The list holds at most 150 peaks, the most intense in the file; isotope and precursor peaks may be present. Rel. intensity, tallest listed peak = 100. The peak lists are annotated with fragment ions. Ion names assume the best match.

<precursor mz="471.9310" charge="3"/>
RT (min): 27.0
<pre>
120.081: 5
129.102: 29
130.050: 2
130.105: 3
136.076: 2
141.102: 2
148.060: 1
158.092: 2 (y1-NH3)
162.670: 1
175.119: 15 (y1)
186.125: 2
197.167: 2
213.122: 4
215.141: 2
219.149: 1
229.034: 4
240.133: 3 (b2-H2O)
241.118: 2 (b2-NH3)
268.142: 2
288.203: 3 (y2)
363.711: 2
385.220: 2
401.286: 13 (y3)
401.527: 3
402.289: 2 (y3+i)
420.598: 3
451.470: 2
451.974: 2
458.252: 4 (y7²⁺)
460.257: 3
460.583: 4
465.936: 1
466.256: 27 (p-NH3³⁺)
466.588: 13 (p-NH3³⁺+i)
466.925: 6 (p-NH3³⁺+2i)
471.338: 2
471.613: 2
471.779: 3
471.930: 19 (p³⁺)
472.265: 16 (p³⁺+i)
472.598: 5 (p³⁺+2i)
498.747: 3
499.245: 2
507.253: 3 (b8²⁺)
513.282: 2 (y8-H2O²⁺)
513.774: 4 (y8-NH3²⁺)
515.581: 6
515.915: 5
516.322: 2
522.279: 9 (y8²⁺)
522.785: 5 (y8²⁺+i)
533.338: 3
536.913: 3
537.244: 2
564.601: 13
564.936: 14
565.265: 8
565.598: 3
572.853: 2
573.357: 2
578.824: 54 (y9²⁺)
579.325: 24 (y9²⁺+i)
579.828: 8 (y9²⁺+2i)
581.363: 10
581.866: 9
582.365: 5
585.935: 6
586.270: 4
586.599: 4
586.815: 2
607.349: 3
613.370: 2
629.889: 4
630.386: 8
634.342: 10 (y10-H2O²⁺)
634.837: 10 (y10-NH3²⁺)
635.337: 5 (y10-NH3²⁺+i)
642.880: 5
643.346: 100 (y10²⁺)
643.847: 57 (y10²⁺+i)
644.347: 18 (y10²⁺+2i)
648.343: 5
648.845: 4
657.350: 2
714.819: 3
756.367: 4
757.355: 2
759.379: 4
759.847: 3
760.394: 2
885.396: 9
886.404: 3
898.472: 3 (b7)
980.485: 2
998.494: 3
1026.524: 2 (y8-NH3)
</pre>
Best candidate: KELQRENDLLR
Estimated probability: 0.99
Could also be: n/a
Modified residues: none
Elemental formula: C59H104N20O20
Intensity explained: 63%
Cleavages seen: 8 of 10
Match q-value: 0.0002
Protein: ERC protein 2 (ERC2, O15083)
Position in protein: 155-165

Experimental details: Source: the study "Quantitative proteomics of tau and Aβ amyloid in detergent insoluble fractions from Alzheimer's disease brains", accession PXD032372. Source organism: Homo sapiens. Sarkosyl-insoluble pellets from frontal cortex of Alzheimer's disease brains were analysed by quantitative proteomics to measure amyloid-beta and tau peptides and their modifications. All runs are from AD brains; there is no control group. Recorded for this sample: material: frontal cortex; clinical group: Alzheimer's disease. The sample was digested using Lys-N. The instrument in this experiment was Orbitrap Eclipse; ions were fragmented by HCD.